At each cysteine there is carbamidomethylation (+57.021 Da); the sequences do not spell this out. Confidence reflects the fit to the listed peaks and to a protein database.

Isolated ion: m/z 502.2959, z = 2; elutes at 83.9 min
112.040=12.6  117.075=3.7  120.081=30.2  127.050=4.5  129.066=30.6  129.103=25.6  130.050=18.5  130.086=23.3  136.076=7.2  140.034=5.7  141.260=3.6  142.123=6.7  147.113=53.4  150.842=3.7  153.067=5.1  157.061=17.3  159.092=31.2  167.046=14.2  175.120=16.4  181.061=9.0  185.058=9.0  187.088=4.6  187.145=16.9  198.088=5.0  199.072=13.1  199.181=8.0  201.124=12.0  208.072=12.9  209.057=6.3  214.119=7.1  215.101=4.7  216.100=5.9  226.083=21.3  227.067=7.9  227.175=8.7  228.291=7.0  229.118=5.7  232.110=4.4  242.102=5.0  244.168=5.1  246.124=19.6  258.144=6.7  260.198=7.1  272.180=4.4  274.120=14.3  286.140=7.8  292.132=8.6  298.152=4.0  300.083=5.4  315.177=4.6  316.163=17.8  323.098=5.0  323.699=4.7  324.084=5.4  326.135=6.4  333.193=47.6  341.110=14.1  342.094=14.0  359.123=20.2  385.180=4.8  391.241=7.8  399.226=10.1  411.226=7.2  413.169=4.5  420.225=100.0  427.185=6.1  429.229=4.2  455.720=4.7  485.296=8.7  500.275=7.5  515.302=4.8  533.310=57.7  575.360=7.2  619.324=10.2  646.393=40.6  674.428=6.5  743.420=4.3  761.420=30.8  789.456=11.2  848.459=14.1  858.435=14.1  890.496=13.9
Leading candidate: ITDVALMLK
How sure: confident
Calculated monoisotopic mass: 1002.5784 Da; Error: -1.1 ppm; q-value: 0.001; Organism: Bombyx mori; Residues whose order the peaks leave open: none
Annotation:
- 129.103: y1-H2O
- 130.086: y1-NH3
- 147.113: y1
- 187.145: a2
- 260.198: y2
- 391.241: y3
- 411.226: b4-H2O
- 429.229: b4
- 500.275: b5
- 575.360: y5
- 674.428: y6
- 789.456: y7
- 890.496: y8

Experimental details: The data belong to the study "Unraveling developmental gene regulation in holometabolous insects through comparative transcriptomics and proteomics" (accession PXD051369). Sample: Bombyx mori. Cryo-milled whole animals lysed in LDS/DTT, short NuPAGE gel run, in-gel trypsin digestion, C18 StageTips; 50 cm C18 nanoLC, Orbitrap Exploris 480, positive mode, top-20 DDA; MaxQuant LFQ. The sample: material: whole animal; time: pupa, day 3 post-pupation; stage: pupa. The proteins had been digested by trypsin. Which instrument and fragmentation? Orbitrap Exploris 480 and HCD.